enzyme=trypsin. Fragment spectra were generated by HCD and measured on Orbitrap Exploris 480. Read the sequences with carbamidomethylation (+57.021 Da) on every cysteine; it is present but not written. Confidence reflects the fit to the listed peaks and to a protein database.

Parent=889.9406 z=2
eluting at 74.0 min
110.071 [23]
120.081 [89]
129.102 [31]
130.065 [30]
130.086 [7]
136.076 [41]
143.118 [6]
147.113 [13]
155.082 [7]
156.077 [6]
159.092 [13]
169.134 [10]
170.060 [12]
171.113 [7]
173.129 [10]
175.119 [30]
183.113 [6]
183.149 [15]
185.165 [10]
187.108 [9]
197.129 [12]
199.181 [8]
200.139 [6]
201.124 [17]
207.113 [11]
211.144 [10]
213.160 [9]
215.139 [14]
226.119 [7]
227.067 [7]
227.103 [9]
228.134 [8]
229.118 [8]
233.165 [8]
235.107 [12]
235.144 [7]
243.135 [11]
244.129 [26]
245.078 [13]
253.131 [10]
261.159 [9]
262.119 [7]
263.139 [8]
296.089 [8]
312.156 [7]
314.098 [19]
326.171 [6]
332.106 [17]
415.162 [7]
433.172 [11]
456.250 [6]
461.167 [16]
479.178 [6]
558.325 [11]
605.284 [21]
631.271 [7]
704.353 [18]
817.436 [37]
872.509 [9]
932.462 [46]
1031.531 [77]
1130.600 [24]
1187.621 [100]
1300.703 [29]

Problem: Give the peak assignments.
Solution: {"y1+ +R": 175.119, "y5+": 605.284, "y6+ +V": 704.353, "y7+ +L": 817.436, "y8+ +D": 932.462, "y9+ +V": 1031.531, "y10+ +V": 1130.600, "y11+ +G": 1187.621, "y12+ +L": 1300.703, "b2+ +ED": 245.078, "b3+ +S": 332.106, "b4+ +F": 479.178, "b2-H2O+": 227.067, "b3-H2O+": 314.098, "b4-H2O+": 461.167, "b6-H2O+": 631.271, "int. LG-CO": 143.118, "int. LG": 171.113, "int. LV-CO": 185.165, "int. DL-CO": 201.124, "int. SF-CO": 207.113, "int. LV": 213.160, "int. DL": 229.118, "int. FL-CO": 233.165, "int. SF": 235.107, "int. FL": 261.159, "imm F": 120.081}

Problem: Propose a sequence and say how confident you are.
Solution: EDSFLGVVDLVNMNAR (99%)

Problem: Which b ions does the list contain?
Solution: b2, b3 and b4.

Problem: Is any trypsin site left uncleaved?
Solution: Count: 0.

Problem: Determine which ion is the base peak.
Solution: The ion y11+ accounts for m/z 1187.621: the last 11 residues (GVVDLVNMNAR), charge 1+.

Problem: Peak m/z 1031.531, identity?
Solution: Assignment for m/z 1031.531: y9+, i.e. the last 9 residues (VDLVNMNAR), charge 1+.